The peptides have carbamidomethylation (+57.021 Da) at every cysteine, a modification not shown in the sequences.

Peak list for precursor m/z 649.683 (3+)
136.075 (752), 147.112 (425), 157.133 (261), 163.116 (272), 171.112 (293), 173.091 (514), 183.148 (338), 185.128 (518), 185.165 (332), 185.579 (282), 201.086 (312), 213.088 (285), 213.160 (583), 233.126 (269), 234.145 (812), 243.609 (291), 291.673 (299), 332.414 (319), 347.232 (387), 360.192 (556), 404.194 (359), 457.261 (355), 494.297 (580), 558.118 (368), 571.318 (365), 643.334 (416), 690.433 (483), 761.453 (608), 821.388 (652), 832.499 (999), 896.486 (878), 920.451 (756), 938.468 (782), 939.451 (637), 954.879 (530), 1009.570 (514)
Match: EASYKPYVIAAM[+15.9949]IFLSK
ID confidence: probable
Mods: oxidation on M12
Organism: Anaerostipes caccae
Precursor neutral mass: 1946.027 Da
Marked peaks:
136.075 752 imm Y
147.112 425 y1
157.133 261 internal-IA-CO
163.116 272 ?
171.112 293 ?
173.091 514 a2
183.148 338 ?
185.128 518 internal-IA
185.165 332 internal-VI-CO
185.579 282 ?
201.086 312 b2
213.088 285 ?
213.160 583 internal-VI
233.126 269 ?
234.145 812 y2
243.609 291 ?
291.673 299 ?
332.414 319 ?
347.232 387 y3
360.192 556 internal-PYV
404.194 359 ?
457.261 355 ?
494.297 580 y4
558.118 368 ?
571.318 365 ?
643.334 416 ?
690.433 483 ?
761.453 608 y7-CH4SO
821.388 652 b7-H2O
832.499 999 ?
896.486 878 y8
920.451 756 b8-H2O
938.468 782 b8
939.451 637 ?
954.879 530 ?
1009.570 514 y9

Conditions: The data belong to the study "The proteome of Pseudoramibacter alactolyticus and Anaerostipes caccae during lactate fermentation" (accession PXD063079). The study's record names Anaerostipes caccae and Pseudoramibacter alactolyticus. Sample conditions: material: cells; time: mid-exponential phase. Proteolysis: trypsin. The instrument in this experiment was Q Exactive; ions were fragmented by HCD.